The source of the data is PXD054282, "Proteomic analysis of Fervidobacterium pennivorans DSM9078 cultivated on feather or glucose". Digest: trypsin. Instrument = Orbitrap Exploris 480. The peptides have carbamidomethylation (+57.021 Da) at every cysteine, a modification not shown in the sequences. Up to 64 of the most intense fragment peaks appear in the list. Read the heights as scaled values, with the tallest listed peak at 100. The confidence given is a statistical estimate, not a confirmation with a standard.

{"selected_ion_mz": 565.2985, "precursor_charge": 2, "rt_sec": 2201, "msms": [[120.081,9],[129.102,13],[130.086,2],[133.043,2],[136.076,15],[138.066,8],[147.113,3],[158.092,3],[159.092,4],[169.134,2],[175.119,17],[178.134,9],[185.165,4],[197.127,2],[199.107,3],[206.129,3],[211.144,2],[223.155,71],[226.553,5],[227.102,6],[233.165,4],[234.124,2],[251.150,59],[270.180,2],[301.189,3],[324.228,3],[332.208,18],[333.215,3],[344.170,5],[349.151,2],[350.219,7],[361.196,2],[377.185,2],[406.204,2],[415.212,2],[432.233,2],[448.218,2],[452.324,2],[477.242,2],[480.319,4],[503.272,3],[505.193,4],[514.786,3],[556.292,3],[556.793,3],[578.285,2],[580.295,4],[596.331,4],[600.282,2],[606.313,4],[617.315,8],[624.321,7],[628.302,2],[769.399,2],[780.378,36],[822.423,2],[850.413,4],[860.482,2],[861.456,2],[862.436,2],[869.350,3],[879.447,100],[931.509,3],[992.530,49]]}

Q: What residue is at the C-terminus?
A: Arginine (R).

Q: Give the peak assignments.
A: 879.447 y(7), 223.155 a(2), 251.150 b(2), 992.530 y(8), 780.378 y(6), 332.208 b(3)-H2O, 175.119 y(1), 136.076 imm(Y), 617.315 y(5), 350.219 b(3), 344.170 y(2)-NH3, 159.092 imm(W), 158.092 y(1)-NH3, 503.272 y(4), 556.793 p-H2O++ isotope, 556.292 p-H2O++, 361.196 y(2), 415.212 y(3)-NH3, 349.151 int. YNA, 769.399 b(7), 432.233 y(3), 448.218 int. VYNA, 377.185 int. VYN, 600.282 y(5)-NH3

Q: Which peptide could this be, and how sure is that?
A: HLVYNAAWR
Match confidence: secure, 99%
Runners-up: -

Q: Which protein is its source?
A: Acyl-CoA dehydrogenase (Ferpe_0708, H9UBD8), residues 297 to 305.